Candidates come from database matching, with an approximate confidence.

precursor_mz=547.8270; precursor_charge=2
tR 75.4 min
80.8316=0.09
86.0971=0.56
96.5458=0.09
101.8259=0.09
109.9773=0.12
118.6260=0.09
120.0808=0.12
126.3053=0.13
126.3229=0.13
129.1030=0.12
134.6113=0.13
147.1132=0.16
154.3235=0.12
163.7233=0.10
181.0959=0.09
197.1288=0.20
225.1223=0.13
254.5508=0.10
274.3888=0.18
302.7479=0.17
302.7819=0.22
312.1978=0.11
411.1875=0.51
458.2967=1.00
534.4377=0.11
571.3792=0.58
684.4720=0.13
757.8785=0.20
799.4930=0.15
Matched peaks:
ion	m/z
y4	458.2967
y5	571.3792
immonium L/I	86.0971
b4	411.1875
a2	197.1288
y1	147.1132
y7	799.4930
b2	225.1223
y6	684.4720
y1-H2O	129.1030
Ranking:
1. [-17.0265]-QLADLLPTIK, probability 0.99
Precursor error: +1.0 ppm
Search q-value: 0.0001
Precursor neutral mass: 1093.639 Da

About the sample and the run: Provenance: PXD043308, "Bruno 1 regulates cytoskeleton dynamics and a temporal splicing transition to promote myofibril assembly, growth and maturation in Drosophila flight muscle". Biological source: Drosophila melanogaster. The sample: material: flight muscle. The proteins had been digested by trypsin. Acquired on Q Exactive HF with HCD.